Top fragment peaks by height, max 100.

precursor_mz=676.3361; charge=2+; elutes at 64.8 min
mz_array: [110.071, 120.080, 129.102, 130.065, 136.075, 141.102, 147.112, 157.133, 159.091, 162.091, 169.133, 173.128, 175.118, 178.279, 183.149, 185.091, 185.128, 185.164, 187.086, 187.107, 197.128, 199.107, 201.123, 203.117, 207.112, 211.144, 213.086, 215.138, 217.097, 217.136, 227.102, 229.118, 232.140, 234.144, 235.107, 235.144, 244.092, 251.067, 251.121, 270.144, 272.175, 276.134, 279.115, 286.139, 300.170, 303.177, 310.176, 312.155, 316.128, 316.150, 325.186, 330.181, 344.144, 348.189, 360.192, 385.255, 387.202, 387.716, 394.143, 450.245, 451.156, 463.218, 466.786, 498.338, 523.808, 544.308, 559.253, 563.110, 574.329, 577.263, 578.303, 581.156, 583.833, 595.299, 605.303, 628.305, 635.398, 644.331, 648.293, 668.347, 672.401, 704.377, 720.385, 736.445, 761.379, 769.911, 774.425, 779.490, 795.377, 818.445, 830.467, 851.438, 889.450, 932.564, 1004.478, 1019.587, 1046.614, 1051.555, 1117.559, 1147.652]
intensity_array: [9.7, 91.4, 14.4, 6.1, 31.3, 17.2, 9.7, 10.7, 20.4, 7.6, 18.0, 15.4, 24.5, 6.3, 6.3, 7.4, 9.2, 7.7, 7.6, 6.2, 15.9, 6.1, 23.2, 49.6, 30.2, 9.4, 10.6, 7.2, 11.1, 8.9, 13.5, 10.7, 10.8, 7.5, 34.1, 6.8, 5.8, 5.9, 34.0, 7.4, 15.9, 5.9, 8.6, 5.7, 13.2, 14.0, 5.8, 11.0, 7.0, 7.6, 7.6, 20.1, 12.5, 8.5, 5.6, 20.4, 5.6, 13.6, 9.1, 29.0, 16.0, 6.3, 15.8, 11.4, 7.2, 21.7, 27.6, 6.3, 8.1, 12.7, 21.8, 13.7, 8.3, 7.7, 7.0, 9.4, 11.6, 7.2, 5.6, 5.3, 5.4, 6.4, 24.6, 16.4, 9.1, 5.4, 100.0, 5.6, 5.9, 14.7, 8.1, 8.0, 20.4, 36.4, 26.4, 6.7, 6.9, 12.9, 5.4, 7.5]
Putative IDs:
  FSLDDPVQFAGR 99%
Elemental formula: C61H90N16O19 | Precursor error: +0.6 ppm | Backbone bonds with an ion: 9 of 11 | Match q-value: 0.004 | Order not shown by the fragments: F1-S2, P6-V7
Identified fragments: 120.08 imm. F, 175.12 y1+, 207.11 a2+, 217.10 b2-H2O+, 232.14 y2+, 235.11 b2+, 276.13 internal FAG, 303.18 y3+, 312.16 internal DPV, 316.15 internal SLD, 325.19 internal PVQ, 330.18 b3-H2O+, 344.14 internal LDD, 348.19 b3+, 387.72 y7++, 450.25 y4+, 463.22 b4+, 578.30 y5+, 774.43 y7+, 889.45 y8+, 1004.48 y9+, 1117.56 y10+

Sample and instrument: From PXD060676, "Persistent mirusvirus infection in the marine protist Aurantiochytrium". The study asks whether two mirusvirus-like genomic elements in the marine protist Aurantiochytrium limacinum, an episome (AurliV-1) and a chromosomal integrant (AurliV-2), are expressed and produce virions. Proteomes of cells grown in standard medium and under starvation were compared by label-free DDA and DIA LC-MS/MS to detect and quantify viral proteins. Recorded for this sample: organism: Aurantiochytrium limacinum; strain: ATCC MYA-1381. The proteins underwent trypsin digestion. MS instrument: Orbitrap Fusion Lumos | fragmentation: HCD.